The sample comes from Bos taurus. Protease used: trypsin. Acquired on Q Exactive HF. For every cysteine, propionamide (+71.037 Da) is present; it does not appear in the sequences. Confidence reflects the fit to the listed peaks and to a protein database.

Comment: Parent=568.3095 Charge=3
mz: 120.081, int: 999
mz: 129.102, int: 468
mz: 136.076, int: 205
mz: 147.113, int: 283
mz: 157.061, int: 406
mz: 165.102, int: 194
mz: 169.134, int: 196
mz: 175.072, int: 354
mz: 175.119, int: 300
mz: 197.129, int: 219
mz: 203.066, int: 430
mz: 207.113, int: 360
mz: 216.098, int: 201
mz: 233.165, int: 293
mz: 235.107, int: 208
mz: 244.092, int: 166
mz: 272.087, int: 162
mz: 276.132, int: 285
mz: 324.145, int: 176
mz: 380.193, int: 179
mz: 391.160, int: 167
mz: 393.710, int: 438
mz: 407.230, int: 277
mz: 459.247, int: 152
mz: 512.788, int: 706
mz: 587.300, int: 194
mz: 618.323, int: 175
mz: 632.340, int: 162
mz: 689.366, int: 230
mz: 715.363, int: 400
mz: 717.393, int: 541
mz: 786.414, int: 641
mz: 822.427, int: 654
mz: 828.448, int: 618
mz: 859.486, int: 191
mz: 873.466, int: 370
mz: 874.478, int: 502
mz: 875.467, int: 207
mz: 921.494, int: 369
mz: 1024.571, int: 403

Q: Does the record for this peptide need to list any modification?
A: No, there is none to report.

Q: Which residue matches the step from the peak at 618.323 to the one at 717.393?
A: Gap of 99.070 observed, consistent with residue mass 99.068 for valine (V).

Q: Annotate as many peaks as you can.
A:
* 120.081 = immonium F
* 129.102 = y1-H2O
* 136.076 = immonium Y
* 147.113 = y1
* 380.193 = int(PGPQ)
* 393.710 = y7++
* 407.230 = y3
* 618.323 = b5
* 632.340 = y5
* 689.366 = y6
* 717.393 = b6
* 786.414 = y7

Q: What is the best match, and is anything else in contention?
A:
* KINDFVLSPGPQPYK, probability 0.99

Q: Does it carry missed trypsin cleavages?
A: 1 skipped, after K1.

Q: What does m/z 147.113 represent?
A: The signal at m/z 147.113 corresponds to y1, namely the last residue (K), charge 1+.

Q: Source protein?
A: Eukaryotic translation initiation factor 2A (EIF2A, A0AAA9SB04), residues 169 to 183.

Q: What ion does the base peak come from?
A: m/z: 120.081 | Ion: immonium F | Description: the immonium ion of phenylalanine